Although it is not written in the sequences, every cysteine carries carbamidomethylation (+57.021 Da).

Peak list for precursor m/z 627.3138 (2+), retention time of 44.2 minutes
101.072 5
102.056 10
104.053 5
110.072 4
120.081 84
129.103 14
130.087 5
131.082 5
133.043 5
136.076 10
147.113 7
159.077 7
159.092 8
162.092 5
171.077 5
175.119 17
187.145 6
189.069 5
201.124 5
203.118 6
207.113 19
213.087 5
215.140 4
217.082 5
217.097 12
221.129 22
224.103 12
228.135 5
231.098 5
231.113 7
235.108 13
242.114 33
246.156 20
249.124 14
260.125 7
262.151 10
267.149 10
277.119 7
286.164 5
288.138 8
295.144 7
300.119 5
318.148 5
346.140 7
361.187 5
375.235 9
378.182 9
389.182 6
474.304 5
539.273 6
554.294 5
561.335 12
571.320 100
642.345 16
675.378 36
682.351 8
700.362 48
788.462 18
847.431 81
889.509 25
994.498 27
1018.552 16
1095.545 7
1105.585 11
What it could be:
- ASTFFEPVEAR (0.99)
PTMs: none
Formula: C57H84N14O18
Matched intensity: 59%
Bonds covered: 7 of 10
Neutral mass: 1252.613 Da
Order taken from the database: A1-S2, P7-E9
Assignments: imm. E 102.06; imm. F 120.08; a2 131.08; b2 159.08; y1 175.12; int. TF-28 221.13; int. TF-18 231.11; b3-18 242.11; y2 246.16; int. TF 249.12; b3 260.13; int. FF-28 267.15; int. FE 277.12; y5^2 286.16; int. FF 295.14; b4-18 389.18; y9-18^2 539.27; y5-17 554.29; y5 571.32; y6-18 682.35; y6 700.36; y7 847.43; y8 994.50; y9 1095.55

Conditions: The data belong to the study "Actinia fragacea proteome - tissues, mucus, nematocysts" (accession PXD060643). The sample was sourced from Actinia fragacea. Recorded for this sample: extract: SDT buffer protein extract, trypsin digest. Proteolysis was carried out with trypsin. Acquired on Q Exactive HF with HCD.